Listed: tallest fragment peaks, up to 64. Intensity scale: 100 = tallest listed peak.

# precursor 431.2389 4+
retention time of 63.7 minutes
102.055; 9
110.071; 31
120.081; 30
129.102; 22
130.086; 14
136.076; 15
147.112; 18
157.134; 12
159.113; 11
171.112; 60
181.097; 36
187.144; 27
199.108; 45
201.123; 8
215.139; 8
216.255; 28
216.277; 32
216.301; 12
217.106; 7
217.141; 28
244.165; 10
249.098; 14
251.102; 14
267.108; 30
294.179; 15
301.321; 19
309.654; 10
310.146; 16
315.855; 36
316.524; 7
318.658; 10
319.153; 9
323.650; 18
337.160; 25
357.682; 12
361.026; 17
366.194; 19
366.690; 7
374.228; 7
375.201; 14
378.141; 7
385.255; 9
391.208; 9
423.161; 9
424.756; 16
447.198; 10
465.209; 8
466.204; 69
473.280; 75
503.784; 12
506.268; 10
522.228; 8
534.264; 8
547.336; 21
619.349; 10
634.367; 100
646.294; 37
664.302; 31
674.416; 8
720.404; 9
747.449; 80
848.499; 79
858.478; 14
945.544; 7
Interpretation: AQHEPTLPTLSFRPK
Conf.: 99%
Mods: none; Share of listed intensity explained: 70%; Cleavages seen: 10 of 14; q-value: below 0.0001; From protein: Tripartite motif-containing protein 46 (Trim46, Q7TNM2); Residues whose order the peaks leave open: A1-H3, P5-T6, F12-R13
Fragment annotation: 147.112 = y1, 244.165 = y2, 547.336 = y4, 634.367 = y5, 747.449 = y6, 374.228 = y6^2+, 848.499 = y7, 424.756 = y7^2+, 945.544 = y8, 473.280 = y8^2+, 315.855 = y8^3+, 337.160 = b3, 466.204 = b4, 664.302 = b6, 129.102 = y1-H2O, 130.086 = y1-NH3, 319.153 = b3-H2O, 646.294 = b6-H2O, 323.650 = b6-H2O^2+, 171.112 = internal PT-CO, 181.097 = internal PT-H2O, 187.144 = internal TL-CO, 199.108 = internal PT, 201.123 = internal LS, 215.139 = internal TL, 249.098 = internal HE-H2O, 267.108 = internal HE, 391.208 = internal SFR, 465.209 = internal HEPT, 102.055 = imm. E, 110.071 = imm. H, 120.081 = imm. F

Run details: Taxon: Mus musculus. Conditions of this sample: strain: C57BL/10J; extract: SDS lysate, MED FASP LysC and trypsin digest. Protein cleavage by trypsin. Acquisition: HCD on Q Exactive HF.